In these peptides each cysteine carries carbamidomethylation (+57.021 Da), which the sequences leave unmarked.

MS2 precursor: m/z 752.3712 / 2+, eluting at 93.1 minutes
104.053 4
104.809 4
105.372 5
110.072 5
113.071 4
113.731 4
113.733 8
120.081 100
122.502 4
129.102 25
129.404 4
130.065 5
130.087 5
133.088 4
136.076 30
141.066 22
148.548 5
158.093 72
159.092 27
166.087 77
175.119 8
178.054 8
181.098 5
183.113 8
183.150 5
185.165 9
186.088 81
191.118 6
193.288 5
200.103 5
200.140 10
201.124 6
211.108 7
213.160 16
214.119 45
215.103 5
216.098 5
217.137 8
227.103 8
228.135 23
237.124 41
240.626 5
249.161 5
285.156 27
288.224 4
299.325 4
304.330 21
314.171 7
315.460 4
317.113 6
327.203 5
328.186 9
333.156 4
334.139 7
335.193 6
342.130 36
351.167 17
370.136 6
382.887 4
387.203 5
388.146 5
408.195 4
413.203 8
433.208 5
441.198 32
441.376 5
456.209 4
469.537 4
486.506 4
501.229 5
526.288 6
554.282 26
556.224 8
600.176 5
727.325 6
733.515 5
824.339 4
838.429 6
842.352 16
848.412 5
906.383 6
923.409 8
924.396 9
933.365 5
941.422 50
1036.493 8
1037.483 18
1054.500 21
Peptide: LNGTDPEDVIVNAF (0.99)
Measured neutral mass: 1502.728 Da | Peptide ends: one end was not made by the enzyme
Assignments: 120.08 = F immonium, 166.09 = y1, 200.14 = a2, 211.11 = b2-NH3, 228.14 = b2, 237.12 = y2, 285.16 = b3, 327.20 = internal IVN, 328.19 = internal DVI, 333.16 = y3-H2O, 334.14 = y3-NH3, 342.13 = internal DPE, 351.17 = y3, 388.15 = internal NGTD, 433.21 = y4-NH3, 441.20 = internal PEDV, 501.23 = b5, 554.28 = internal PEDVI, 727.33 = b7, 824.34 = b8-H2O, 842.35 = b8, 923.41 = b9-H2O, 924.40 = b9-NH3, 941.42 = b9, 1036.49 = b10-H2O, 1037.48 = b10-NH3, 1054.50 = b10

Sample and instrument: Digest: trypsin. MS instrument: Q Exactive.